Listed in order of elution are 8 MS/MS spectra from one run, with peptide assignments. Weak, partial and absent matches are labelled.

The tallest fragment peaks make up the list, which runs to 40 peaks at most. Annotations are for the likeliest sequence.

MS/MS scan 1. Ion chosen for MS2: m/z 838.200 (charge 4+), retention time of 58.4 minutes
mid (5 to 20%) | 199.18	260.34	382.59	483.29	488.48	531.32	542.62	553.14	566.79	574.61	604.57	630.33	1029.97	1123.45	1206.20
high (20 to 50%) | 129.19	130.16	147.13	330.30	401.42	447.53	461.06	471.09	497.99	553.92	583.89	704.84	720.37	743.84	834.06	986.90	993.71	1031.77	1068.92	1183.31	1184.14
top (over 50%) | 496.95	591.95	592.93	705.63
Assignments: [(147.13, "y1 +K"), (260.34, "y2 +L"), (471.09, "y8++"), (447.53, "b8++"), (496.95, "b9++ +V"), (704.84, "b13++"), (130.16, "y1-NH3"), (483.29, "a4"), (129.19, "a1 or y1-H2O")]
Rank 1: RRPTPATLVLTSDQSSPEIDEDRIPNSLLK with an M+1 precursor
Probability correct: 85%

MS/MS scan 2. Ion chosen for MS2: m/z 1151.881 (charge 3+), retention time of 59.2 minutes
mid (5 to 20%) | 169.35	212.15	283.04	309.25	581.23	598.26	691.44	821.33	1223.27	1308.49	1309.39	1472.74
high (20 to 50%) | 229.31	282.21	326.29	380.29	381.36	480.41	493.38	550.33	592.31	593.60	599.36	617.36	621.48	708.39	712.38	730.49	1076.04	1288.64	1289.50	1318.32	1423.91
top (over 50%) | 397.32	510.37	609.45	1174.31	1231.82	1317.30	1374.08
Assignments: [(550.33, "y4"), (621.48, "y5 +A"), (1174.31, "y21++"), (1231.82, "y22++ +N[Deamidated]"), (1288.64, "y23++ +N"), (1317.30, "y24++ +G"), (1374.08, "y25++ +I"), (1472.74, "y27++ +VV"), (1076.04, "y30+++ +PAI"), (229.31, "b2 +NN"), (326.29, "b3 +P"), (397.32, "b4 +A"), (510.37, "b5 +I"), (609.45, "b6 +V"), (708.39, "b7 +V"), (212.15, "b2-NH3"), (309.25, "b3-NH3"), (380.29, "b4-NH3"), (493.38, "b5-NH3"), (691.44, "b7-NH3")]
Rank 1: NNPAIVVIGNN[Deamidated]GQINYDHQNDGATQALASC[Carbamidomethyl]QR
Probability correct: 50%
Could also be: NNPAIVVIGNNGQINYDHQN[Deamidated]DGATQALASC[Carbamidomethyl]QR (10%); NNPAIVVIGNNGQIN[Deamidated]YDHQNDGATQALASC[Carbamidomethyl]QR (10%); NNPAIVVIGNNGQINYDHQNDGATQ[Deamidated]ALASC[Carbamidomethyl]QR (5%)
Too few site-determining ions to place the modification firmly.

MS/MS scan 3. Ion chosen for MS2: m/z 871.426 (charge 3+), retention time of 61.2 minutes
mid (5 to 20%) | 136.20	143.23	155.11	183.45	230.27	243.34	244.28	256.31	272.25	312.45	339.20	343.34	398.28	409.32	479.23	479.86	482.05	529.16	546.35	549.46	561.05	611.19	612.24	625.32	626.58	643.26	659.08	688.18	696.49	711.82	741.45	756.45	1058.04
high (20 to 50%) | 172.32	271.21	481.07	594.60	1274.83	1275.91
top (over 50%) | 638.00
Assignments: [(409.32, "y3 +AYR"), (546.35, "y4 +H"), (561.05, "y9++"), (1274.83, "y11 +PG"), (638.00, "y11++"), (172.32, "b2 +GN"), (271.21, "b3 +V"), (611.19, "b6 +LNL"), (155.11, "b2-NH3"), (243.34, "a3"), (136.20, "imm. Y"), (1275.91, "y11 iso1")]
Rank 1: GNVLNLN[Deamidated]GAGDPLTPGYPANEHAYR with an M+1 precursor
Probability correct: 60%
Could also be: GNVLN[Deamidated]LNGAGDPLTPGYPANEHAYR with an M+1 precursor (25%); GNVLNLNGAGDPLTPGYPANEHAYR with an M+2 precursor (5%)
Deamidation and a 13C precursor both add about 1 Da.

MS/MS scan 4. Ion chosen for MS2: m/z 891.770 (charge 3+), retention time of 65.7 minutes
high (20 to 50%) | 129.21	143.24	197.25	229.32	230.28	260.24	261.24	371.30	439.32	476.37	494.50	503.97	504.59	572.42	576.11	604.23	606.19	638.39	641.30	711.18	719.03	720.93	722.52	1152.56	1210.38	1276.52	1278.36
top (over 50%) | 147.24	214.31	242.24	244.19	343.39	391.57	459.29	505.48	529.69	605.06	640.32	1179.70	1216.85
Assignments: nothing assigned
Rank 1: no peptide assigned

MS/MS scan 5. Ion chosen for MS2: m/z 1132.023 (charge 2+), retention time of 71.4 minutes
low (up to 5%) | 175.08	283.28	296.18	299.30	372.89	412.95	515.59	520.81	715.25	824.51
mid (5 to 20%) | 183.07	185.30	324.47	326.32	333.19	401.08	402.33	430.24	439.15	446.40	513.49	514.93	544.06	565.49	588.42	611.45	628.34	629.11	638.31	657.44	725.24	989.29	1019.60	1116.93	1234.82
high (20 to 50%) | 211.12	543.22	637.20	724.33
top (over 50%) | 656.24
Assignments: [(175.08, "y1 +R"), (637.20, "y5"), (724.33, "y6 +S"), (1019.60, "y9 +PVV"), (333.19, "b3 +GC[Carbamidomethyl]D"), (430.24, "b4 +P"), (543.22, "b5 +L"), (656.24, "b6 +L"), (628.34, "a6"), (725.24, "y6 iso1")]
Rank 1: GC[Carbamidomethyl]DPLLPSNC[Carbamidomethyl]EPVVSPSMFR with an M+1 precursor
Probability correct: 90%

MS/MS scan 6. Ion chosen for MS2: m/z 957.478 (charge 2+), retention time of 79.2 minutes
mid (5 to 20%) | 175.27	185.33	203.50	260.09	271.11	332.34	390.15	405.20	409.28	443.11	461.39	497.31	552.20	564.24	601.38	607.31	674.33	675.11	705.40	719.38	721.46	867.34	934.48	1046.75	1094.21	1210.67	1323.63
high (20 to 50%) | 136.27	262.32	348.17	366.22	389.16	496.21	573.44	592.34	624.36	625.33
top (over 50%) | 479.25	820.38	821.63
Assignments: [(175.27, "y1 +R"), (409.28, "y3 +SF"), (496.21, "y4 +S"), (624.36, "y6 +GA"), (820.38, "y8 +PV"), (1046.75, "y10 +IL"), (185.33, "b2 +LA"), (332.34, "b3 +M[Oxidation]"), (461.39, "b4 +Q[Deamidated]"), (479.25, "y4-NH3"), (607.31, "y6-NH3"), (705.40, "y7-H2O"), (443.11, "b4-H2O"), (573.44, "b5-NH3"), (719.38, "b6-H2O")]
Rank 1: LAM[Oxidation]Q[Deamidated]EFMILPVGASSFR
Probability correct: 75%
Could also be: LAMQ[Deamidated]EFM[Oxidation]ILPVGASSFR (10%); LAM[Oxidation]QEFMILPVGASSFR with an M+1 precursor (5%)

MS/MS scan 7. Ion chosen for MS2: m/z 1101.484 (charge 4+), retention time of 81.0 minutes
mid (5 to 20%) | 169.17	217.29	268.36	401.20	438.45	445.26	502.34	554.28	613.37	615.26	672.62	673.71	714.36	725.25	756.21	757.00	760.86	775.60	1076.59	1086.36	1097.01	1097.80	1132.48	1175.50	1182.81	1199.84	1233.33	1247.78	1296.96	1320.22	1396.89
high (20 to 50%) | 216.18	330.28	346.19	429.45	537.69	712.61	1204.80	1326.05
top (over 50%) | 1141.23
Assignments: [(554.28, "y4"), (1199.84, "y10"), (1182.81, "y21++"), (1132.48, "y30+++"), (1175.50, "y31+++ +E"), (216.18, "b2 +SQ"), (330.28, "b3 +N"), (429.45, "b4 +V"), (1296.96, "b24++"), (1076.59, "y19-H2O++"), (1097.01, "prec-H2O++++")]
Rank 1: SQNVSM[Oxidation]ESEVYDTPENIVHGSGSQLFDHVAEC[Carbamidomethyl]LGDFMEK with an M+1 precursor
Probability correct: 45%
Could also be: SQNVSM[Oxidation]ESEVYDTPEN[Deamidated]IVHGSGSQLFDHVAEC[Carbamidomethyl]LGDFMEK (20%); SQNVSM[Oxidation]ESEVYDTPENIVHGSGSQ[Deamidated]LFDHVAEC[Carbamidomethyl]LGDFMEK (15%)

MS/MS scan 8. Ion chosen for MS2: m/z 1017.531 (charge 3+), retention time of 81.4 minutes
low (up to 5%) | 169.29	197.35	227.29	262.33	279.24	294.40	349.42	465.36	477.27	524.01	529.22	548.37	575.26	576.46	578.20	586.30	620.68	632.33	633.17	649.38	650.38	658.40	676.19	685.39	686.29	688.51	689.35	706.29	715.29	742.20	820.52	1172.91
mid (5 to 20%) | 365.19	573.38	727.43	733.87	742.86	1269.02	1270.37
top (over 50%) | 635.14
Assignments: [(575.26, "y5"), (688.51, "y6 +L"), (1269.02, "y12"), (635.14, "y12++"), (742.20, "y14++ +LT"), (262.33, "b2 +NF"), (349.42, "b3 +S"), (477.27, "b5 +GA"), (548.37, "b6 +A"), (1172.91, "b25-H2O++")]
Rank 1: NFSGAASTSLLGPPPGLLTPPVATDLSQNAR with an M+1 precursor
Probability correct: 25%

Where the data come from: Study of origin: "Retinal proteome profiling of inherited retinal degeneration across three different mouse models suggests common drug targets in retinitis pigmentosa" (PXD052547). Sample source (organism): Mus musculus. The study profiles the retinal proteome of three inherited retinal degeneration mouse models (rd10, RhoP23H/WT and Rpe65 knockout) against age- and sex-matched wild-type mice to find shared disease pathways and drug targets in retinitis pigmentosa. Cohorts were raised at two institutions and measured in three facilities with data-dependent or data-independent acquisition. The runs here are P23H heterozygous retinas from one data-dependent acquisition cohort. Protein digestion was performed with trypsin. Mass spectrometer Orbitrap Fusion Lumos, fragmentation HCD. MS2 resolution: low (0.5 m/z tolerance).